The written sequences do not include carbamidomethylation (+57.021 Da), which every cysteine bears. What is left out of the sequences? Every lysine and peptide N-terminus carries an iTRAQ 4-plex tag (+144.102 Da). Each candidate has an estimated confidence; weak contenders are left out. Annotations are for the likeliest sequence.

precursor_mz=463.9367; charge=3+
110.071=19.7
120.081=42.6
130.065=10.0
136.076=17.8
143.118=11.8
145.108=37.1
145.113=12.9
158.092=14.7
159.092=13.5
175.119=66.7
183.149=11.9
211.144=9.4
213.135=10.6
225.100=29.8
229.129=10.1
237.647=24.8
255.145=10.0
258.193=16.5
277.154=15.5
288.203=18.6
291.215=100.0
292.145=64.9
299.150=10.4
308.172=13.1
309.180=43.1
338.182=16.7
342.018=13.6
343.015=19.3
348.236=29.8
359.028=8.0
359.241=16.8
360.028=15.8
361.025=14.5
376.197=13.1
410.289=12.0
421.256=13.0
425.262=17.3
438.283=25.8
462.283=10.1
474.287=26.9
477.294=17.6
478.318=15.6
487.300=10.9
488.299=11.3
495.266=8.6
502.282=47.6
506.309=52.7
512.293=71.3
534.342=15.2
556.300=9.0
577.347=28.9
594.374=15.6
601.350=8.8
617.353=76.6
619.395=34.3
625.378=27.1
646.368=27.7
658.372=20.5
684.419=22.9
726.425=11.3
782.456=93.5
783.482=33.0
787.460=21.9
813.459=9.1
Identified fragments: 110.071 is Imm-H; 120.081 is Imm-F; 145.108 is whole tag; 158.092 is y1-NH3; 175.119 is y1; 213.135 is y3^2; 258.193 is b1; 288.203 is y2; 338.182 is int LSH; 359.241 is b2; 425.262 is y3; 478.318 is a3; 488.299 is b3-H2O; 495.266 is y4-NH3; 506.309 is b3; 512.293 is y4; 577.347 is b4; 625.378 is y5; 646.368 is b5-H2O; 726.425 is y6; 813.459 is y7
Peptide: LTFASTLSHLR 99%
Mods: only the fixed ones; Molecular formula: C60[13C]3H104N17[15N]O17; Calculated mass: 1388.7898 Da; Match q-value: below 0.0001; From protein: DNA-directed RNA polymerase II subunit RPB2 (Polr2b, Q8CFI7); Position in protein: 473-483; Organism: Mus musculus; Neutral mass: 1388.788 Da; Residues whose order the peaks leave open: none

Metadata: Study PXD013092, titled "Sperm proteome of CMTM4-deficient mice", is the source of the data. Source organism: Mus musculus. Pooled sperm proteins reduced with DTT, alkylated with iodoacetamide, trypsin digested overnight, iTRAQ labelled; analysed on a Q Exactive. The sample: material: sperm; itraq mix: Cmtm4 knockout and wild type. Proteolytic enzyme: trypsin. The instrument was Q Exactive.